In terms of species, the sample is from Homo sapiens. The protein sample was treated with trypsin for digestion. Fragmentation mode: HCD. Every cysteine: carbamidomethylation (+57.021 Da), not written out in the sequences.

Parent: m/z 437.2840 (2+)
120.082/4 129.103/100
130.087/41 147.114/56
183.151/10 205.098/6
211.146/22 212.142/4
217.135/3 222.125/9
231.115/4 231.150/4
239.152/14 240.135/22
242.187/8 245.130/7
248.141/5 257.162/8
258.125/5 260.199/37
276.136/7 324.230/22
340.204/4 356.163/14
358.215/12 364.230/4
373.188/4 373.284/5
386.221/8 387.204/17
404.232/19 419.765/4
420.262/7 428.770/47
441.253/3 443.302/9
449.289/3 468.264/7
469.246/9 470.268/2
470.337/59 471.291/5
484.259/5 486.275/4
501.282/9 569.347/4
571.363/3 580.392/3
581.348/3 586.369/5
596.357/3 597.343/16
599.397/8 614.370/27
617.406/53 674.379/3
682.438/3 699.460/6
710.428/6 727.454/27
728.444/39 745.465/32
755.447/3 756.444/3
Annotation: 147.114 y1 +K | 260.199 y2 +L | 373.284 y3 +L | 470.337 y4 +P | 617.406 y5 +F | 745.465 y6 +Q | 257.162 b2 +KQ | 404.232 b3 +F | 501.282 b4 +P | 614.370 b5 +L | 727.454 b6 +L | 364.230 b6^2 | 129.103 y1-H2O | 130.087 y1-NH3 | 242.187 y2-H2O | 728.444 y6-NH3 | 239.152 b2-H2O | 240.135 b2-NH3 | 386.221 b3-H2O | 387.204 b3-NH3 | 484.259 b4-NH3 | 596.357 b5-H2O | 597.343 b5-NH3 | 710.428 b6-NH3 | 699.460 a6 | 428.770 precursor-NH3^2 | 183.151 internal PL-CO | 211.146 internal PL | 217.135 internal FP-CO | 245.130 internal FP | 248.141 internal QF-CO | 276.136 internal QF | 324.230 internal PLL | 358.215 internal FPL | 373.188 internal QFP | 486.275 internal QFPL | 120.082 imm(F)
Peptide call: KQFPLLK
Confidence in the match: very strong, 99%
Could also be: nothing close
Mass error: +5.8 ppm; From protein: tRNA wybutosine-synthesizing protein 5 (TYW5, A2RUC4); Residues: 123-129; Precursor neutral mass: 872.553 Da